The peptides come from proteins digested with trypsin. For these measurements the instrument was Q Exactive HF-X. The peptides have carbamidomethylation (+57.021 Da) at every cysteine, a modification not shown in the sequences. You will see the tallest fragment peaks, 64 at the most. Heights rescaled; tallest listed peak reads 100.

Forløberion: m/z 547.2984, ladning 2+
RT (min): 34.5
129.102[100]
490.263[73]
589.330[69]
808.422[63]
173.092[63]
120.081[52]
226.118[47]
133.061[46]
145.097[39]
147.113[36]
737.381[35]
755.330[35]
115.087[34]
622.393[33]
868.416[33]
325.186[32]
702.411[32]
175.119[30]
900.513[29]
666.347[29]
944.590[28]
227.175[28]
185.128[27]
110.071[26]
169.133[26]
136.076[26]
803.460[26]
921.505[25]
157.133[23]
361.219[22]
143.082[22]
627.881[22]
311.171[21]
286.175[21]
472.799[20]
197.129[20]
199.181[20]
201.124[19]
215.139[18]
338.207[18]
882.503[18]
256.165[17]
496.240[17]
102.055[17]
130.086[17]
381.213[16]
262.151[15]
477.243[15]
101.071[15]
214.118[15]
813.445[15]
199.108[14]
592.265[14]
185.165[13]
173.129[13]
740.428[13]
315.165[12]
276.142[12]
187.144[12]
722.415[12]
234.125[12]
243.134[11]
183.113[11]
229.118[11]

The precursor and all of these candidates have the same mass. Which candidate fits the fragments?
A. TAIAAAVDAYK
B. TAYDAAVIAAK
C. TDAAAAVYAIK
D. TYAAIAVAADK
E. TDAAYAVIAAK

A; TAIAAAVDAYK.

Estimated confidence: 0.99
Identified fragments: 147.113 = y1; 381.213 = y3; 496.240 = y4; 666.347 = y6; 737.381 = y7; 808.422 = y8; 921.505 = y9; 173.092 = b2; 286.175 = b3; 129.102 = y1-H2O; 130.086 = y1-NH3; 145.097 = a2; 214.118 = int. AAA; 256.165 = int. AIA; 136.076 = imm. Y
Probable co-eluting peptide: KVPQVSTPTLVEVSR, charge 3, m/z 547.32; its peaks: 175.119 = y1; 262.151 = y2; 361.219 = y3; 490.263 = y4; 589.330 = y5; 702.411 = y6; 740.428 = b7; 803.460 = y7; 900.513 = y8